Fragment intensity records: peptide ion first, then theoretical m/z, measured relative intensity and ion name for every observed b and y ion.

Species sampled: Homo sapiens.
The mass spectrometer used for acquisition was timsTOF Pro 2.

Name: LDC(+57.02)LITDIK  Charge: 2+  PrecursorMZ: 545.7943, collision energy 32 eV
	375.224 = 329 (y3)
	389.149 = 1000 (b3)
	476.271 = 658 (y4)
	502.233 = 544 (b4)
	589.356 = 525 (y5)
	716.365 = 532 (b6)
	831.392 = 532 (b7)
	862.470 = 437 (y7)
	977.497 = 734 (y8)

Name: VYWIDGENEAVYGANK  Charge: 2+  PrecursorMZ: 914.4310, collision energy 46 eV
	263.139 = 385 (b2)
	389.214 = 565 (y4)
	449.218 = 1000 (b3)
	552.278 = 623 (y5)
	651.346 = 385 (y6)
	722.383 = 861 (y7)
	734.351 = 746 (b6)
	851.426 = 558 (y8)
	965.469 = 836 (y9)
	1094.511 = 672 (y10)
	1151.533 = 221 (y11)
	1266.560 = 598 (y12)
	1379.644 = 508 (y13)

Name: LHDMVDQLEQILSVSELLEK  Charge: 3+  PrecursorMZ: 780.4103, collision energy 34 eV
	476.731 = 953 (b8^2+)
	541.253 = 1000 (b9^2+)
	605.282 = 594 (b10^2+)
	661.824 = 653 (b11^2+)
	694.388 = 553 (y12^2+)
	718.398 = 735 (y6)
	839.372 = 547 (b7)
	904.499 = 782 (y8)
	952.456 = 188 (b8)
	1017.583 = 782 (y9)
	1081.498 = 200 (b9)
	1130.667 = 253 (y10)
	1209.557 = 465 (b10)
	1322.641 = 341 (b11)

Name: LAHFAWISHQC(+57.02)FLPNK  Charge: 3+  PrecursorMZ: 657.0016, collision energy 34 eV
	322.187 = 776 (b3)
	471.293 = 592 (y4)
	540.293 = 395 (b5)
	596.307 = 1000 (b10^2+)
	676.322 = 717 (b11^2+)
	715.356 = 822 (y11^2+)
	726.372 = 816 (b6)
	750.874 = 599 (y12^2+)
	824.409 = 776 (y13^2+)
	892.938 = 763 (y14^2+)
	906.450 = 415 (y7)